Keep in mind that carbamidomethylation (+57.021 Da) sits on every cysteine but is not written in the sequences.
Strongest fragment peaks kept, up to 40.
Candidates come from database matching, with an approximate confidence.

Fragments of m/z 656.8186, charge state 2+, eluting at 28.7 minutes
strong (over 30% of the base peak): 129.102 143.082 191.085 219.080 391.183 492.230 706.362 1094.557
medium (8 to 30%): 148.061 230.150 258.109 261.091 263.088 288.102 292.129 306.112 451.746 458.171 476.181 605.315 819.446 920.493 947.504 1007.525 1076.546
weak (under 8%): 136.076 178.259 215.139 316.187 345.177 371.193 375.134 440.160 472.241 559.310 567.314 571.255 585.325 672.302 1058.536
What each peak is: y1 +E at 148.06; y2 +D at 263.09; y3 +K at 391.18; y4 +T at 492.23; y5 +L at 605.32; y6 +T at 706.36; y7 +L at 819.45; y8 +T at 920.49; y9 +S at 1007.53; y10 +S at 1094.56; b2 +SM at 219.08; b3 +S at 306.11; y8-H2O 2+ at 451.75; y10-H2O at 1076.55; b3-H2O at 288.10; b4-H2O at 375.13; b5-H2O at 476.18; a2 at 191.09; internal TL at 215.14; internal TK at 230.15; internal TLT at 316.19; internal TKD at 345.18
Peptide matches:
* SMSSTLTLTKDE [99%]
Share of listed intensity explained: 71%
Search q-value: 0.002
Measured neutral mass: 1311.623 Da
Termini: one end was not made by the enzyme
Stretches of unproven order: S1-M2

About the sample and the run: Species sampled: Homo sapiens. Sample details: material: cell lysate affinity pull-down; extract: anti-HA pull-down. Digestion enzyme: Glu-C. Mass spectrometer: Orbitrap Fusion Lumos. Fragmentation method: HCD.